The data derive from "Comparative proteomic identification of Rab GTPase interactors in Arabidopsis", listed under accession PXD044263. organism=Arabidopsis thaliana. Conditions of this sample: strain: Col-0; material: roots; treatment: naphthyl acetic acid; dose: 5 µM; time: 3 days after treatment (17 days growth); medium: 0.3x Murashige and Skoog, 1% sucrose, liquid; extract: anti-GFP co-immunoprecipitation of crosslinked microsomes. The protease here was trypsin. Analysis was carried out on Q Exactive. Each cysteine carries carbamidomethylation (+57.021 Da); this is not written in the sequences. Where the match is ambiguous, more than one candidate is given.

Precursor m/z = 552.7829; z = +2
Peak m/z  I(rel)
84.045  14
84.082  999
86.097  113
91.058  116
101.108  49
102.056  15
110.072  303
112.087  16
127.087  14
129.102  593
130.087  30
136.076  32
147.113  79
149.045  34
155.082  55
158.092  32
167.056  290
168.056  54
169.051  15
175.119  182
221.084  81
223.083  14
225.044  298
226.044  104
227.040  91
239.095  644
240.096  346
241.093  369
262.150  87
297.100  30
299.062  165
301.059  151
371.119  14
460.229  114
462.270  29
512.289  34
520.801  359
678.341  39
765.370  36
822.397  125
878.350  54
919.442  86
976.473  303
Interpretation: KGPGSSEISSR, good
Theoretical neutral mass: 1103.5571 Da | Error: -5.3 ppm | Matched intensity: 34% | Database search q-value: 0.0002 | Precursor neutral mass: 1103.551 Da
Annotated peaks:
84.045 imm E-H2O
84.082 imm K-NH3
86.097 imm L/I
101.108 a1
102.056 imm E
112.087 imm R-NH3
158.092 y1-NH3
175.119 y1
262.150 y2
460.229 y9++
462.270 y4
678.341 y6
765.370 y7
822.397 y8
919.442 y9
976.473 y10